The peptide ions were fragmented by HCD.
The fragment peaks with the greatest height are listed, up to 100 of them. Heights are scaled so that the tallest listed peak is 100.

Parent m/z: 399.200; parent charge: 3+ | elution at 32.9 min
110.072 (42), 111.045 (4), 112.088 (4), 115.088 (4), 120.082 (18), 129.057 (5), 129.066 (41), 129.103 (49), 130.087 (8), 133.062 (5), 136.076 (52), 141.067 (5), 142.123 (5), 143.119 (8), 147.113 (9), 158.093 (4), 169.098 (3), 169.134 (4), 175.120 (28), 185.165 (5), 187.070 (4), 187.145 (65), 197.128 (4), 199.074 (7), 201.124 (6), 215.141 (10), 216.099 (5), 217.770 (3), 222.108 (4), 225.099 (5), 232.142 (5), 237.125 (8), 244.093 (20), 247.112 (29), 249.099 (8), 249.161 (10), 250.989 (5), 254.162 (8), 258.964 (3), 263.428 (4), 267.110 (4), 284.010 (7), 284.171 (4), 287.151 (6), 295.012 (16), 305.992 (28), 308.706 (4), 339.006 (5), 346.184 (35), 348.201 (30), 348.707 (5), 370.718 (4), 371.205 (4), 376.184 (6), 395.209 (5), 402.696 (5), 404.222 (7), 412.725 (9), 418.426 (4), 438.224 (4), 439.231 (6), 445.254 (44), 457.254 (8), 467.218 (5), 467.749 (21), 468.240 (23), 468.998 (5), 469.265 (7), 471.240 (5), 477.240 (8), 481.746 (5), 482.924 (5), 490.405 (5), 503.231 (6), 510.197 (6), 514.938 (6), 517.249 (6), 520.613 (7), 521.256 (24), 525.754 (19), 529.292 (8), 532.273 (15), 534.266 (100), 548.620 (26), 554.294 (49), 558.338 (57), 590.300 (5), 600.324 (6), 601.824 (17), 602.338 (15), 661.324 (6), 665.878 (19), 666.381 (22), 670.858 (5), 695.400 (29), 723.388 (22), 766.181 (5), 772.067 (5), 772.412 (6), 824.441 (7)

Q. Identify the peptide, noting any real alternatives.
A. GADQEHLVNGR
Conf.: confident

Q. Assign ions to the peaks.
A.
- 175.120: y1
- 232.142: y2
- 346.184: y3
- 445.254: y4
- 558.338: y5
- 695.400: y6
- 348.201: y6 2+
- 824.441: y7
- 412.725: y7 2+
- 534.266: y9 2+
- 129.066: b2
- 244.093: b3
- 158.093: y1-NH3
- 467.749: y8-H2O 2+
- 468.240: y8-NH3 2+
- 525.754: y9-NH3 2+
- 216.099: a3
- 510.197: internal DQEH
- 110.072: imm. H
- 112.088: imm. R-NH3